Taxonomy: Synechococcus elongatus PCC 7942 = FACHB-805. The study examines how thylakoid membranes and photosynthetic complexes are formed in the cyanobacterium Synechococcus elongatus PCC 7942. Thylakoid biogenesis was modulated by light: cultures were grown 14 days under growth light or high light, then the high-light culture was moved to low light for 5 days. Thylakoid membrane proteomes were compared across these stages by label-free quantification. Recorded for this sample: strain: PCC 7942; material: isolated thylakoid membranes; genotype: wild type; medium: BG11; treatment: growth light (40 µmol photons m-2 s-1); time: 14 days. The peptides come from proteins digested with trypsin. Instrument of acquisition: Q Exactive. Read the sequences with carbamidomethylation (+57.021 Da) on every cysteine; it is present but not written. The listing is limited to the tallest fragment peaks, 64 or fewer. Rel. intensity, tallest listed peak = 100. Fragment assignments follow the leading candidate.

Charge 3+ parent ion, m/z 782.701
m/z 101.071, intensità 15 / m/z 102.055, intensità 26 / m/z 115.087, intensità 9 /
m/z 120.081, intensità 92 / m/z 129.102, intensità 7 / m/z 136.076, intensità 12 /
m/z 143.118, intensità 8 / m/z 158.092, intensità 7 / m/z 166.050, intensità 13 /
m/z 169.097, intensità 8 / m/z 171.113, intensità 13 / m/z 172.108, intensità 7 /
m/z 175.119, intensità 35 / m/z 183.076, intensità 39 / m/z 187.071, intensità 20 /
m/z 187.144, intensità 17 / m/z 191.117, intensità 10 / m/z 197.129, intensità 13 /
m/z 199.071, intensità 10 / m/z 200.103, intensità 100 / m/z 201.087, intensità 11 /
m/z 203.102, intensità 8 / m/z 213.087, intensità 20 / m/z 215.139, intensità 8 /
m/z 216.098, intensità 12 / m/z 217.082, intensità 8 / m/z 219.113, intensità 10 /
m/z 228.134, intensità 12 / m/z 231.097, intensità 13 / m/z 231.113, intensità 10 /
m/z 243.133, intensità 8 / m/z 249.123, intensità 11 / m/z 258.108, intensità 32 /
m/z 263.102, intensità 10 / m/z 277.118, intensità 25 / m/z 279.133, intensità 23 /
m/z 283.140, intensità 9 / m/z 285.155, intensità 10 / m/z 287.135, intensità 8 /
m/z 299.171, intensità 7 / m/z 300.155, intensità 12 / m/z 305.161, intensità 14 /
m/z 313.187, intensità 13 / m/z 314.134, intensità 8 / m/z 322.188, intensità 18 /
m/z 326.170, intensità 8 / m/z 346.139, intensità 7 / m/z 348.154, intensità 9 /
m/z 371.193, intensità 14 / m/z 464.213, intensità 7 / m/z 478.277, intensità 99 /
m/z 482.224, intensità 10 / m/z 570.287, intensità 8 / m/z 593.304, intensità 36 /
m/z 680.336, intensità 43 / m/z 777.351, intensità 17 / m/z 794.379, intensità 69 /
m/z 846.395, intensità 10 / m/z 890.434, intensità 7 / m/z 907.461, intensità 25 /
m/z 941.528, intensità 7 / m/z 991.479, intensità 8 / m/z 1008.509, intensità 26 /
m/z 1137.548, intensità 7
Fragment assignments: 175.119 = y1 +R; 322.188 = y2 +F; 478.277 = y4 +GV; 593.304 = y5 +D; 680.336 = y6 +S; 794.379 = y7 +N; 907.461 = y8 +L; 1008.509 = y9 +T; 1137.548 = y10 +E; 200.103 = b2 +AQ; 313.187 = b3 +L; 570.287 = b6 +GEA; 846.395 = b8 +FE; 158.092 = y1-NH3; 305.161 = y2-NH3; 777.351 = y7-NH3; 890.434 = y8-NH3; 991.479 = y9-NH3; 183.076 = b2-NH3; 482.224 = b5-NH3; 172.108 = a2; 143.118 = internal LG-CO; 171.113 = internal LG; 187.071 = internal GE; 187.144 = internal TL-CO; 191.117 = internal AF-CO; 197.129 = internal TL-H2O; 199.071 = internal DT-H2O; 201.087 = internal EA; 203.102 = internal TE-CO; 213.087 = internal TE-H2O; 215.139 = internal TL; 217.082 = internal DT; 219.113 = internal AF; 228.134 = internal LN; 231.097 = internal TE; 249.123 = internal FE-CO; 258.108 = internal GEA; 263.102 = internal FD; 277.118 = internal FE; 299.171 = internal QLG; 300.155 = internal LGE; 348.154 = internal EAF; 371.193 = internal LGEA; 101.071 = immonium Q; 102.055 = immonium E; 120.081 = immonium F
Potential peptides: {"AQLGEAFEFDTETLNSDGVFR": "99%"}
Mods: none
Cleavages seen: 13 of 20
Source protein: Photosystem II CP47 reaction center protein (psbB, P31094)
Location: 424-444
Residues the ladder does not order: A1-Q2, G4-A6, F7-E8, F9-T11, G18-V19